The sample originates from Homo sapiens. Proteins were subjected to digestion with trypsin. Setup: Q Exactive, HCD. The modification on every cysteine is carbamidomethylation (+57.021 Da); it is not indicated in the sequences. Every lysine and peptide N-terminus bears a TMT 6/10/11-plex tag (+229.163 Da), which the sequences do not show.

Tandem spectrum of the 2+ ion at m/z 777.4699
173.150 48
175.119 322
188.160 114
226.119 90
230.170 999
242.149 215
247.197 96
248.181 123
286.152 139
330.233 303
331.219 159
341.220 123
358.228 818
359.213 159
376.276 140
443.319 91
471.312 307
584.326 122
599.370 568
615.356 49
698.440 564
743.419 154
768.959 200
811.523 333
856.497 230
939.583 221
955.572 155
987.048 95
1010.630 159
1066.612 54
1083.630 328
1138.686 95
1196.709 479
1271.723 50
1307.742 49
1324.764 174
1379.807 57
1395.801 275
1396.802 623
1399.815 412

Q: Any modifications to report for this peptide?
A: No modifications to list.

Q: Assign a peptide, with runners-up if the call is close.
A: QIQVLQAQLQR
Assignment confidence: 0.99
Could also be: n/a

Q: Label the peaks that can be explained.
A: y1 = 175.119, whole tag = 230.170, int. IQ = 242.149, y2-17 = 286.152, a1 = 330.233, int. IQV = 341.220, b1 = 358.228, a2 = 443.319, b2 = 471.312, b3 = 599.370, y5 = 615.356, b4 = 698.440, y6 = 743.419, precursor-17(2+) = 768.959, b5 = 811.523, y7 = 856.497, b6 = 939.583, y8 = 955.572, y9 = 1083.630, b8 = 1138.686, y10 = 1196.709, b10 = 1379.807

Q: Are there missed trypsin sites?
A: Count: 0.

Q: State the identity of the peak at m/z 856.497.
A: Ion y7 is the peak at m/z 856.497: the last 7 residues (LQAQLQR), charge 1+.

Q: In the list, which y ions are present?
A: y1, y5, y6, y7, y8, y9 and y10.